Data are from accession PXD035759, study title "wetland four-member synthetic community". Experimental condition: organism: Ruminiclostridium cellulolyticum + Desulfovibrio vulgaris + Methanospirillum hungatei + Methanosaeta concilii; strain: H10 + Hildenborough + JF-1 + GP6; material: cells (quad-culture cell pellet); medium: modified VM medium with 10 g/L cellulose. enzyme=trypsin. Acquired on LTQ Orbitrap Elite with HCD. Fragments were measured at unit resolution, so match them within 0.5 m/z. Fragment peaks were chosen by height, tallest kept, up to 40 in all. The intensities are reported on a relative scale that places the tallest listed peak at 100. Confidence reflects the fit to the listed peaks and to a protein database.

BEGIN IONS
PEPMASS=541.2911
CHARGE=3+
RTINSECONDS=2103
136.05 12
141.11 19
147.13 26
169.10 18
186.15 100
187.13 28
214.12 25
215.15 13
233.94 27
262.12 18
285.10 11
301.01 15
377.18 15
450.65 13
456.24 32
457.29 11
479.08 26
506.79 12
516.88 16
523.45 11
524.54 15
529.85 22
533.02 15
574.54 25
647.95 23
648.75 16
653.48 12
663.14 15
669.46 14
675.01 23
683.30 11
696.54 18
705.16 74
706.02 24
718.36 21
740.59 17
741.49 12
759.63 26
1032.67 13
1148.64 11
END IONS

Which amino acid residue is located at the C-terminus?
Lysine, K.

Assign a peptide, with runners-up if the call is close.
NVNFDYEGVKPVLK
Assignment confidence: very high, 99%

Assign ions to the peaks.
136.05 is Y immonium; 147.13 is y_1+; 186.15 is a_2+; 214.12 is b_2+; 456.24 is y_4+; 457.29 is y_4+ M+1; 516.88 is y_9++; 574.54 is y_10++; 647.95 is y_11++; 683.30 is y_6+; 705.16 is y_12++; 740.59 is y_7+; 1032.67 is y_9+; 1148.64 is b_10-H2O+

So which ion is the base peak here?
m/z 186.15 represents a_2+, namely the first 2 residues (NV), charge 1+, minus CO.

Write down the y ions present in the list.
y1, y4, y6, y7, y9, y10, y11 and y12.

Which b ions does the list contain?
b2.

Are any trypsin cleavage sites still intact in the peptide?
No.